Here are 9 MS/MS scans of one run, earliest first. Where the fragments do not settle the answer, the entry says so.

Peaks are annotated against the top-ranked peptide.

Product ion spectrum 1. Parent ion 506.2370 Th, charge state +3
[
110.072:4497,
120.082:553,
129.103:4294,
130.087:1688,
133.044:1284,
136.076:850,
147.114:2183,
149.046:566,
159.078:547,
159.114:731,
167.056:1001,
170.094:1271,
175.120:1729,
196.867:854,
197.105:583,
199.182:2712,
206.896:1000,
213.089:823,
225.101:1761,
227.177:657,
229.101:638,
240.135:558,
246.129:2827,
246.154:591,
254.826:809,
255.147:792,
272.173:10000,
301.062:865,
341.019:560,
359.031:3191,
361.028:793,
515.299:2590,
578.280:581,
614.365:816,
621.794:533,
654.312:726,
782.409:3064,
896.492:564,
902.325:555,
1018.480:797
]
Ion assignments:
ion	m/z
y1 +K	147.114
y4 +DRP	515.299
y5 +V	614.365
y9	1018.480
y10++ +H	578.280
y11++ +S	621.794
b8	902.325
y1-H2O	129.103
y1-NH3	130.087
a1	133.044
a2	246.129
Imm-H	110.072
Rank 1: C(cam)LSHSDDSVDRPK isolated at M+1
Certainty: high

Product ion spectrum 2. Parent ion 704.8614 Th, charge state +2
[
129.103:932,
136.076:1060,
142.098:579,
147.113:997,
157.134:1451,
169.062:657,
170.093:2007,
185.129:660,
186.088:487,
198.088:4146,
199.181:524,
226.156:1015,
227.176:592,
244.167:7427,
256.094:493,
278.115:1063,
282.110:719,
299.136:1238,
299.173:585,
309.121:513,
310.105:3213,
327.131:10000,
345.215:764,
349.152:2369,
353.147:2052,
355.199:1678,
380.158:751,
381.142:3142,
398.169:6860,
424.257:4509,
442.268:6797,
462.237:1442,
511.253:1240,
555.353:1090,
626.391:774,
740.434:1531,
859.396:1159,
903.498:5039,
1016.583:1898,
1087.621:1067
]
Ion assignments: none made
Rank 1: not identified

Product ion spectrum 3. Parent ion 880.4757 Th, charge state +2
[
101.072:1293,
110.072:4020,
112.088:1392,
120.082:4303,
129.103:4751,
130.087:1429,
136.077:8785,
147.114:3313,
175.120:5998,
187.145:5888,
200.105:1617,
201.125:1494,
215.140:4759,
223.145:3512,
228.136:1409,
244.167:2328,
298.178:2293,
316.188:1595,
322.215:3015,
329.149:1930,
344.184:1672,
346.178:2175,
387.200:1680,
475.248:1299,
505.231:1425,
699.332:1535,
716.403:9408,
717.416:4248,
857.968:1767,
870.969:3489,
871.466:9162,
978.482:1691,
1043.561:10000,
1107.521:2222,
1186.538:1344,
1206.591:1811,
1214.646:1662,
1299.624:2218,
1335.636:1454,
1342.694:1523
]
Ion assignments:
ion	m/z
y1 +R	175.120
y7	716.403
b3 +RTE	387.200
b6-NH3	699.332
prec-H2O++	870.969
prec-NH3++	871.466
internal AVG	228.136
internal ETI	344.184
Imm-R-NH3	112.088
Rank 1: RTETIDVLDAVGSNIR isolated at M+1
Certainty: very low

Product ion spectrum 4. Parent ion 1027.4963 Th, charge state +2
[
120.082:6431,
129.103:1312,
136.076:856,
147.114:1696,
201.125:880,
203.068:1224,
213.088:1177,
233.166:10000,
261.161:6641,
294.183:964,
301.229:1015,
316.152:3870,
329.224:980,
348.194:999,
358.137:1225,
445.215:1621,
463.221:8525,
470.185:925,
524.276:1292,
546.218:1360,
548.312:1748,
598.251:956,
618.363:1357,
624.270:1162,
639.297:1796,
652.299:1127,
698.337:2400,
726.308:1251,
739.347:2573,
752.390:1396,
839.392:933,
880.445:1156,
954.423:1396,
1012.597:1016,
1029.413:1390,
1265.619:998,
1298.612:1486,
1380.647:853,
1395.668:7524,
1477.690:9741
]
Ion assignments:
ion	m/z
y1 +K	147.114
y2 +F	294.183
y4 +ET	524.276
y5 +D	639.297
y6 +I	752.390
y7 +Q	880.445
y10 +EQQ	1265.619
y11 +D	1380.647
y12 +P	1477.690
y12++	739.347
b2 +FI	261.161
b3 +S	348.194
b4 +D	463.221
y1-H2O	129.103
b4-H2O	445.215
a2	233.166
internal IS	201.125
internal SD	203.068
internal PD	213.088
internal ISD	316.152
internal PDEQQ	598.251
internal PDEQQQ	726.308
Imm-F	120.082
Rank 1: FISDIPDEQQQIDETFK isolated at M+1
Certainty: high

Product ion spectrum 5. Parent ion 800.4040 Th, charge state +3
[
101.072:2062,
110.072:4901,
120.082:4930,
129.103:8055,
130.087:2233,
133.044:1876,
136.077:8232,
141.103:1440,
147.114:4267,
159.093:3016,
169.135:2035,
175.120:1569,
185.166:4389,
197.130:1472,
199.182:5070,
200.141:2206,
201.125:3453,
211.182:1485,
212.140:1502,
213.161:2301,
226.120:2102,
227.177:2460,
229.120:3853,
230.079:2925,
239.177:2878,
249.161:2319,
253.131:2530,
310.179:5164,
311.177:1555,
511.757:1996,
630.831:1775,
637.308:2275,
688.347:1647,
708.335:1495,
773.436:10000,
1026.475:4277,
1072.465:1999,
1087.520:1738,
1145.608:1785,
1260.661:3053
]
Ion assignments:
ion	m/z
y1 +K	147.114
y2 +Y	310.179
y11	1260.661
y11++	630.831
b2 +II	227.177
b8	1026.475
y1-H2O	129.103
y1-NH3	130.087
a2	199.182
Imm-Q	101.072
Imm-F	120.082
Imm-C(cam)	133.044
Imm-Y	136.077
Rank 1: IIFQC(cam)INDIPEGPVKVEDYK with a sodium ion in place of a proton (+21.982 Da) (unlocalised)
Certainty: low

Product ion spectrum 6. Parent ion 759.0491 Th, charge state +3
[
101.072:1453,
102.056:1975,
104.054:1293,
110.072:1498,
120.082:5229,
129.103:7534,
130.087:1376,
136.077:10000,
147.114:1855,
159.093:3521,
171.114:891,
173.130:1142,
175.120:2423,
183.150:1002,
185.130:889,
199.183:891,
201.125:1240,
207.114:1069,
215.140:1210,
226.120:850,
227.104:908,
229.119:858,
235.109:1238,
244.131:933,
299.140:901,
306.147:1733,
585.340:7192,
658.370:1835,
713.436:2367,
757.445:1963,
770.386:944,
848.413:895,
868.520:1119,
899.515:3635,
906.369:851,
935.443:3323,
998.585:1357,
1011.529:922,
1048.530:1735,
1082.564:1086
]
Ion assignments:
ion	m/z
y1 +R	175.120
y5	585.340
y6 +K	713.436
y7 +W	899.515
y8 +V	998.585
b2 +KD	244.131
b7	906.369
b2-H2O	226.120
b2-NH3	227.104
Imm-Q	101.072
Imm-E	102.056
Imm-M	104.054
Imm-W	159.093
Rank 1: KDEWSEMLEQVWKPEIAR isolated at M+1
Certainty: fairly high

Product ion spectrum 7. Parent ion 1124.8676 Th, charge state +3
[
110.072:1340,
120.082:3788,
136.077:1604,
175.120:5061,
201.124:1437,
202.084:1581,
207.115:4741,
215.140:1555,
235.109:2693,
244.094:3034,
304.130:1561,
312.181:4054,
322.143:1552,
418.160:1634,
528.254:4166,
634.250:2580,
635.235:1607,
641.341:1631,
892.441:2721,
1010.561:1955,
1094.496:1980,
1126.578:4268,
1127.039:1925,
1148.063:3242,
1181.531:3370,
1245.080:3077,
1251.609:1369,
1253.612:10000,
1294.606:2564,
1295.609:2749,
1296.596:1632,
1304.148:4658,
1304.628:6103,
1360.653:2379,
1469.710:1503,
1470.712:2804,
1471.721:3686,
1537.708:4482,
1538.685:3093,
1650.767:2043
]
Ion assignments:
ion	m/z
y1 +R	175.120
y2 +H	312.181
y4 +SE	528.254
y5 +I	641.341
y7 +NH	892.441
y9 +SD	1094.496
y10 +S	1181.531
y11 +L	1294.606
y13 +NE	1537.708
y14 +I	1650.767
y22++	1253.612
y24++ +LT	1360.653
b2 +SF	235.109
b3 +S	322.143
y22-NH3++	1245.080
y23-NH3++	1295.609
b3-H2O	304.130
b6-H2O	634.250
b6-NH3	635.235
a2	207.115
internal LS	201.124
internal SN	202.084
internal LT	215.140
internal NE	244.094
internal SSNE	418.160
Imm-H	110.072
Imm-F	120.082
Rank 1: SFSSNELTPDSSVQELINELSSDNHISEHR isolated at M+1
Certainty: fairly high

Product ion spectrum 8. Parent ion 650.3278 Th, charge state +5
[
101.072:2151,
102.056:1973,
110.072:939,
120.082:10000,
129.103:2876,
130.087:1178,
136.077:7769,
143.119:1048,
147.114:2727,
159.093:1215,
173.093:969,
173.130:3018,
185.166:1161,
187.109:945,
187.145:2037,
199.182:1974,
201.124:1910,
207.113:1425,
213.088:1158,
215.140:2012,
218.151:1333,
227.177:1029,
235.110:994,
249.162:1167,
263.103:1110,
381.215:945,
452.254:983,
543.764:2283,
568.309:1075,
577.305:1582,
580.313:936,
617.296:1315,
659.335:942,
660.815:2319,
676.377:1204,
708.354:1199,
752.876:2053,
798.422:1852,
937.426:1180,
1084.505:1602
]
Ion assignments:
ion	m/z
y1 +K	147.114
y2 +A	218.151
y3 +Y	381.215
y4 +A	452.254
y5 +Q	580.313
y7 +FA	798.422
b6	659.335
b10++	543.764
b11++ +F	617.296
b12++ +S	660.815
b14++ +IA	752.876
y1-H2O	129.103
y1-NH3	130.087
y2-NH3	201.124
b13-H2O++	708.354
internal TA	173.093
internal FS-CO	207.113
internal FS	235.110
Imm-Q	101.072
Imm-E	102.056
Imm-H	110.072
Imm-F	120.082
Imm-Y	136.077
Rank 1: SPSHLHPMAQFSIAVTALESESQFAQAYAK isolated at M+1
Certainty: fairly high

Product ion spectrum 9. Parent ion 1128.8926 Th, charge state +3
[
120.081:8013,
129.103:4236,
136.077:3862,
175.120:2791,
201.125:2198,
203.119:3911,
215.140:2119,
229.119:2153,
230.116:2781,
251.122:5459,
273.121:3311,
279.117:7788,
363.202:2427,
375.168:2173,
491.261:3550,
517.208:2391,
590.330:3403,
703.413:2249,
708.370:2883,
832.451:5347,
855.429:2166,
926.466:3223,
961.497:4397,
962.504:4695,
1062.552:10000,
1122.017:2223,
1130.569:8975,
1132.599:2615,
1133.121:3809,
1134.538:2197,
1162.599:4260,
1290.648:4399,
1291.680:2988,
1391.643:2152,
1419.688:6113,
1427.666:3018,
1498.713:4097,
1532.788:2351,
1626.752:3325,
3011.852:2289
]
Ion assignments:
ion	m/z
y1 +R	175.120
y3 +ST	363.202
y4 +Q	491.261
y5 +V	590.330
y6 +I	703.413
y7 +E	832.451
y8 +E	961.497
y9 +T	1062.552
y11 +EV	1290.648
y12 +E	1419.688
y13 +L	1532.788
b2 +FM	279.117
a2	251.122
internal VT	201.125
internal IT	215.140
internal EV	229.119
internal TQ	230.116
Imm-F	120.081
y8 isotope	962.504
Rank 1: FMITQFNSKPLNENDALEEVTEEIVQSTR isolated at M+2
Certainty: low
Close rivals: FMITQFNSKPLNEN(deam)DALEEVTEEIVQSTR isolated at M+1 (very low); FMITQFNSKPLN(deam)ENDALEEVTEEIVQSTR isolated at M+1 (very low); FMITQFN(deam)SKPLNENDALEEVTEEIVQSTR isolated at M+1 (very low)

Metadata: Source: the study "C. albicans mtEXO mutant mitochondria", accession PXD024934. Origin (species): Candida albicans. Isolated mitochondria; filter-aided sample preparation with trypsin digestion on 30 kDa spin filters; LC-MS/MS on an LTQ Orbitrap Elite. Recorded for this sample: material: isolated mitochondria; extract: FASP trypsin digest. Digestion was done with trypsin. How were the spectra acquired? On LTQ Orbitrap Elite, using HCD.